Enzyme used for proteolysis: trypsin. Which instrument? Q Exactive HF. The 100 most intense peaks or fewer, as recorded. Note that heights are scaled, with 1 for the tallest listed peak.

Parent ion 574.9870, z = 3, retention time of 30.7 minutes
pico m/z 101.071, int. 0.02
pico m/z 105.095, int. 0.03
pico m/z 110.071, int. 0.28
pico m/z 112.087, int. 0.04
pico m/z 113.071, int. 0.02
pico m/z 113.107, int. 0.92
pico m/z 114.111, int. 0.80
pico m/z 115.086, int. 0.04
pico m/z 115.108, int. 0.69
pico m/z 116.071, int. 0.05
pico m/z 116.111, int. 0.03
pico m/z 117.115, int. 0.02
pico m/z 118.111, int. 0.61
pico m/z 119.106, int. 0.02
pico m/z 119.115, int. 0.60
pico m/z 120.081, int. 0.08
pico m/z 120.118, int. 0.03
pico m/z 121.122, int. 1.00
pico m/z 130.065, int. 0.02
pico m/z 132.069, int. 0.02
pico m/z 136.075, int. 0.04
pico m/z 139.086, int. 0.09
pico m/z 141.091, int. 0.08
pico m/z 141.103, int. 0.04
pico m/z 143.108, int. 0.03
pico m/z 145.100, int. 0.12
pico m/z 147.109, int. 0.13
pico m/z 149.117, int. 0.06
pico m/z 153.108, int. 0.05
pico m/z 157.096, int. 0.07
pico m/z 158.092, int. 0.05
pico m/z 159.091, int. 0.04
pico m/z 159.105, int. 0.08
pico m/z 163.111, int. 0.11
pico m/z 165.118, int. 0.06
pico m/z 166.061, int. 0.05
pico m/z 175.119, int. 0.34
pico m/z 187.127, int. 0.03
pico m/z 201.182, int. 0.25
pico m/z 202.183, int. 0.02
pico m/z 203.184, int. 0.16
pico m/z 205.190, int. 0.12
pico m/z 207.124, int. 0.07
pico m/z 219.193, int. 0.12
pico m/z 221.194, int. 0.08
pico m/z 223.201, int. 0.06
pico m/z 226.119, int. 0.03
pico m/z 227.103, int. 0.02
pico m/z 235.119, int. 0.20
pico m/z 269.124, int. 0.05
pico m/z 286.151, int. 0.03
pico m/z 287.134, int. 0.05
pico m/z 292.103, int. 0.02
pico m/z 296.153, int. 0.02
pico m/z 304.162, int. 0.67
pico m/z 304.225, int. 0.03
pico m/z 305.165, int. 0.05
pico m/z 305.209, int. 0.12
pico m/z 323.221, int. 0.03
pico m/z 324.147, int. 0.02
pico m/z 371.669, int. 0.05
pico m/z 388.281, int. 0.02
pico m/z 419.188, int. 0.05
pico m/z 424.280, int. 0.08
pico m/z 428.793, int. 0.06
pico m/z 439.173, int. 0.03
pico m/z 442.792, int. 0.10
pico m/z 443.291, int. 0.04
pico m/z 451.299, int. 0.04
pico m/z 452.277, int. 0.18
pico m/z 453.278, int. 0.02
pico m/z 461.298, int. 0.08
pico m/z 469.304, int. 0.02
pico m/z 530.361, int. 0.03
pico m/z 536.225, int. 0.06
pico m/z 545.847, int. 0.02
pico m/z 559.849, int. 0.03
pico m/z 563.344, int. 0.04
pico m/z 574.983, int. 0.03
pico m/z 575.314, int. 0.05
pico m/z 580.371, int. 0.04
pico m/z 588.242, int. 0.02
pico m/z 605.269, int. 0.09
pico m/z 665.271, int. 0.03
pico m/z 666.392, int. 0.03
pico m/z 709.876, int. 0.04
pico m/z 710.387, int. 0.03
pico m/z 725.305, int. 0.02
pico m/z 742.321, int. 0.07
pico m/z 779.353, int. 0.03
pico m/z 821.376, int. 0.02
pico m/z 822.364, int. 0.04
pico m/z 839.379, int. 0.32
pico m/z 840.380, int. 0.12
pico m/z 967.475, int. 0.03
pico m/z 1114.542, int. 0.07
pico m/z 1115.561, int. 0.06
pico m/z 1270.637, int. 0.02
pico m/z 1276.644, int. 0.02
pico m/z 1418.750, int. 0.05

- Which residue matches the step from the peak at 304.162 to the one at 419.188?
  The difference is 115.026, which corresponds to aspartate (D), residue mass 115.027.

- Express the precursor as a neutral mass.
  First m/z − 1.00728, then × 3: 1721.939 Da.

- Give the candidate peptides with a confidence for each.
  (itraq8)-FK(itraq8)PHWDER
Probability: 99%
Next best: none in contention

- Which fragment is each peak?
  110.071: immonium H
112.087: immonium R-NH3
113.107: tag reporter
114.111: tag reporter
115.108: tag reporter
116.111: tag reporter
117.115: tag reporter
118.111: tag reporter
119.106: tag reporter
119.115: tag reporter
120.118: tag reporter
121.122: tag reporter
158.092: y1-NH3+
159.091: immonium W
175.119: y1+
207.124: internal-PH-CO
235.119: internal-PH
286.151: y2-H2O+
287.134: y2-NH3+
296.153: internal-HW-CO
304.162: y2+
305.165: y2+ isotope
305.209: intact tag
324.147: internal-HW
371.669: y5++
419.188: y3+
424.280: a1+
439.173: internal-HWD
442.792: b2++
443.291: b2++ isotope
452.277: b1+
453.278: b1+ isotope
530.361: internal-K(itraq8)P
536.225: internal-PHWD
559.849: b4++
588.242: y4-NH3+
605.269: y4+
665.271: internal-PHWDE
725.305: y5-NH3+
742.321: y5+
821.376: y6-H2O+
822.364: y6-NH3+
839.379: y6+
840.380: y6+ isotope

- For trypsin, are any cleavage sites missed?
  None were missed.

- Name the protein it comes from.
  Serpin H1 (A0A8C2P708), residues 274 to 281; the same sequence is also encoded elsewhere (other genes: 3).